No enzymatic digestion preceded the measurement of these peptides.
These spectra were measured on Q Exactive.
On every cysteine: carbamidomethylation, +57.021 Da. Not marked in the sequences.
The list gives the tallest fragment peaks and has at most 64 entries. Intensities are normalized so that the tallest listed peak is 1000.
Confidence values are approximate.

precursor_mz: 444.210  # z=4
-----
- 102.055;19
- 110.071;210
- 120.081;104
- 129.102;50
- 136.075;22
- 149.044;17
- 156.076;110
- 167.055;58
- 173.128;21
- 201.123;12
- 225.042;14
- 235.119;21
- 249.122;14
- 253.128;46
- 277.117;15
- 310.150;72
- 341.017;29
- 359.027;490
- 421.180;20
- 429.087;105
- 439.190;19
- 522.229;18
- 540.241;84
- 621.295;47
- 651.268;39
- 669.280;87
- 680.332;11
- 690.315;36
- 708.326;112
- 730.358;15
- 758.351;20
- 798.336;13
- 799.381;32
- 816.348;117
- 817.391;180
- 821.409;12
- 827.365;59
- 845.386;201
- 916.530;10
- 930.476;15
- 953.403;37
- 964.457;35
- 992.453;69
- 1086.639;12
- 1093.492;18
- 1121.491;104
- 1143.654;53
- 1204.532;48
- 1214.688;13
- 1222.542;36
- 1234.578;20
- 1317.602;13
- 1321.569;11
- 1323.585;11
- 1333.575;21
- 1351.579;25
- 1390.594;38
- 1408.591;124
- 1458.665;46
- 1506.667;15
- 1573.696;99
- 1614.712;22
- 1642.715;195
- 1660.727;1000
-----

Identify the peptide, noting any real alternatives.
  LSDRYVSHFETEGPH	0.99

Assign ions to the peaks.
102.055 = immonium E, 110.071 = immonium H, 120.081 = immonium F, 136.075 = immonium Y, 156.076 = y1, 173.128 = a2, 201.123 = b2, 235.119 = y2-H2O, 249.122 = FE-CO internal, 253.128 = y2, 277.117 = FE internal, 310.150 = y3, 421.180 = y4-H2O, 439.190 = y4, 522.229 = y5-H2O, 540.241 = y5, 651.268 = y6-H2O, 669.280 = y6, 798.336 = y7-H2O, 816.348 = y7, 821.409 = b7, 953.403 = y8, 1121.491 = y10-H2O, 1234.578 = b10, 1458.665 = y12, 1573.696 = y13, 1642.715 = y14-H2O, 1660.727 = y14

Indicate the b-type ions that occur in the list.
b2, b7 and b10.